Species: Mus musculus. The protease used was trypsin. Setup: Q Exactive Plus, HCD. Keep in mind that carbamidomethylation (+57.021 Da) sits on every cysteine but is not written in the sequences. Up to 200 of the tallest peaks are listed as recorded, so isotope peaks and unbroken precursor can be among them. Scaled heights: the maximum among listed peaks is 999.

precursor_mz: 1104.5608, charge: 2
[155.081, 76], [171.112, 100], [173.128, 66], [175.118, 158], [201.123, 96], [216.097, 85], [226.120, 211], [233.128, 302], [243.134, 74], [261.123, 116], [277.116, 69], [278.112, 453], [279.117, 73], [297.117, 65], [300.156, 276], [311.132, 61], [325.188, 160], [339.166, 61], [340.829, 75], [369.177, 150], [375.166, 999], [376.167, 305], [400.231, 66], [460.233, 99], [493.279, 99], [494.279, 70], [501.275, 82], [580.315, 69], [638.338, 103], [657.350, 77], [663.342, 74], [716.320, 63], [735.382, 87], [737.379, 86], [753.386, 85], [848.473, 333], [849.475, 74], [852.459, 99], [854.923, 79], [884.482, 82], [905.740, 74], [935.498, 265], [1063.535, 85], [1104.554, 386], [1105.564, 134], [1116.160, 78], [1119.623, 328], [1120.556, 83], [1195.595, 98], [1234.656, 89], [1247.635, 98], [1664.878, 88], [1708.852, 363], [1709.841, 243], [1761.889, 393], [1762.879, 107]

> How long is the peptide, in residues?
It has 20 residues.

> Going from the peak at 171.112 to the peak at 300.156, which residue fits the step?
The separation is 129.044, consistent with glutamate (E) at residue mass 129.043.

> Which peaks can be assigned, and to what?
* 175.12 = y1 +R
* 400.23 = y3 +PQ
* 501.28 = y4 +T
* 638.34 = y5 +H
* 848.47 = y7 +PI
* 935.50 = y8 +S
* 1119.62 = y10 +AL
* 1234.66 = y11 +D
* 1761.89 = y16
* 171.11 = b2 +GI
* 300.16 = b3 +E
* 1104.55 = prec++
* 376.17 = internal FPM
* 849.48 = y7 13C
* 1762.88 = y16 13C

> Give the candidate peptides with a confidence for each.
GIEFPMADLDALSPIHTPQR
P(correct): 0.99

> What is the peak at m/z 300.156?
The ion observed at m/z 300.156 is b3. It represents the first 3 residues (GIE), charge 1+.